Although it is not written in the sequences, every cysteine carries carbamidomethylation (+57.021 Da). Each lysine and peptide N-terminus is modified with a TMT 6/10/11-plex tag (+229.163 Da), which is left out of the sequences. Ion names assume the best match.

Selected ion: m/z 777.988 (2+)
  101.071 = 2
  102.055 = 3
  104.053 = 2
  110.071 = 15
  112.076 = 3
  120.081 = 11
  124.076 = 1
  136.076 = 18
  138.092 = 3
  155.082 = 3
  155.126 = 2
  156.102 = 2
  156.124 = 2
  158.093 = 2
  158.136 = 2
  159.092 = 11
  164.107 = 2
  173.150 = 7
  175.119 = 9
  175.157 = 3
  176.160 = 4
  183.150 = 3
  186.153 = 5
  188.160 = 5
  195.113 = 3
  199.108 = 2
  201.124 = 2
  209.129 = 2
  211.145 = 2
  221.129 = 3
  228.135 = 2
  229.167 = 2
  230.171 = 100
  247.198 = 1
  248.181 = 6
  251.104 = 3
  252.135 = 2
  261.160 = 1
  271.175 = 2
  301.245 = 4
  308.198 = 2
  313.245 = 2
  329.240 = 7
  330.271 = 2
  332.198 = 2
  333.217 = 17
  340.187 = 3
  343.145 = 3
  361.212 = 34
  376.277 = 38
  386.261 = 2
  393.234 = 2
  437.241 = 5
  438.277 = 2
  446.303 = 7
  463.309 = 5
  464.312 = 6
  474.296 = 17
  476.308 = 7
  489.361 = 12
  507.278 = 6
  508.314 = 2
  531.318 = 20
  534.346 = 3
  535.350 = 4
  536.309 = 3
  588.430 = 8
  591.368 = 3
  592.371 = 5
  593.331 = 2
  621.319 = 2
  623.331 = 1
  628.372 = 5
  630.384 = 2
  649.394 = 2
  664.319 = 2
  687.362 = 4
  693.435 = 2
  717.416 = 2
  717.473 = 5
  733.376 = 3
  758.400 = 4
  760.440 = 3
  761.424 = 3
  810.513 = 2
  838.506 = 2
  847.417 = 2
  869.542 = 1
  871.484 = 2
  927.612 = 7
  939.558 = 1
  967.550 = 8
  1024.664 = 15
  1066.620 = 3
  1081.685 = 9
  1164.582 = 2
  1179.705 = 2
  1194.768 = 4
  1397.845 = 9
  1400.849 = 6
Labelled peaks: 230.171 (cleaved tag) | 376.277 (y1) | 361.212 (b1) | 531.318 (b3) | 474.296 (b2) | 333.217 (a1) | 1024.664 (y7) | 489.361 (y2) | 1081.685 (y8) | 588.430 (y3) | 967.550 (b7) | 927.612 (y6) | 446.303 (a2) | 464.312 (y6++) | 628.372 (b4) | 717.473 (y4) | 437.241 (internal PPLE) | 1194.768 (y9) | 102.055 (imm E) | 536.309 (internal PPLEV) | 1066.620 (b8) | 340.187 (internal PLE) | 838.506 (b6) | 649.394 (internal PPLEVL) | 1179.705 (b9) | 252.135 (internal GPP) | 104.053 (imm M) | 308.198 (internal PPL) | 810.513 (a6) | 939.558 (a7)
Leading candidate: MLGPPLEVLK [very strong]
Elemental formula: C67[13C]8H129N13[15N]2O17S | Calculated monoisotopic mass: 1553.9621 Da | Backbone bonds with an ion: 8 of 9 | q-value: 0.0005 | Observed mass: 1553.961 Da

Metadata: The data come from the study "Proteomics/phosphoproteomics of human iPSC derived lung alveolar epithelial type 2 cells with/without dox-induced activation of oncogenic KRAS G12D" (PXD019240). Source organism: Homo sapiens. Sample details: strain: iPSC line with NKX2-1 GFP and SFTPC tdTomato reporters; material: iPSC-derived alveolar epithelial type 2 cells; genotype: doxycycline-inducible KRAS G12D in AAVS1; extract: whole proteome; tmt mix: doxycycline vs vehicle. Proteins were proteolysed with trypsin. Source instrument: Q Exactive HF-X. These are deconvoluted peaks, so an ion of higher charge, the precursor included, can appear at its 1+ m/z.